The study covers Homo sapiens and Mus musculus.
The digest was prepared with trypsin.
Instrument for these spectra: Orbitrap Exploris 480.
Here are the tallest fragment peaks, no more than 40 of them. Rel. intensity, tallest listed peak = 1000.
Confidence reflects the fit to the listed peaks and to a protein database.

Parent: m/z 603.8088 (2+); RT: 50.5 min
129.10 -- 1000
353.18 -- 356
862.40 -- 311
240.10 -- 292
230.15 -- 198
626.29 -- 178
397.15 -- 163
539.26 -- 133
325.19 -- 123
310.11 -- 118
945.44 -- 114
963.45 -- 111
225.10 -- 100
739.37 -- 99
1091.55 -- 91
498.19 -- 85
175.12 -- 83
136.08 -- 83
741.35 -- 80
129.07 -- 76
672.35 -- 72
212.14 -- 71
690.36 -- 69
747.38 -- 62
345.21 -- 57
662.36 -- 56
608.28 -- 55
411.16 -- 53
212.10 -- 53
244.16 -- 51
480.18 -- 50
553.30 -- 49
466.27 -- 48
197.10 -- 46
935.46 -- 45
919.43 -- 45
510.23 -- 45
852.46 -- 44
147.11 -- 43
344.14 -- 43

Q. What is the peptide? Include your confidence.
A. (pyro)-QQLLSHGDTKP, 0.99

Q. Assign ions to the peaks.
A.
* 212.10 = a2
* 240.10 = b2
* 244.16 = y2
* 310.11 = internal HGD
* 325.19 = a3
* 345.21 = y3
* 353.18 = b3
* 397.15 = internal SHGD
* 411.16 = internal HGDT
* 466.27 = b4
* 553.30 = b5
* 662.36 = a6
* 672.35 = b6-H2O
* 690.36 = b6
* 741.35 = y7
* 747.38 = b7
* 862.40 = b8
* 935.46 = a9
* 945.44 = b9-H2O
* 963.45 = b9
* 1091.55 = b10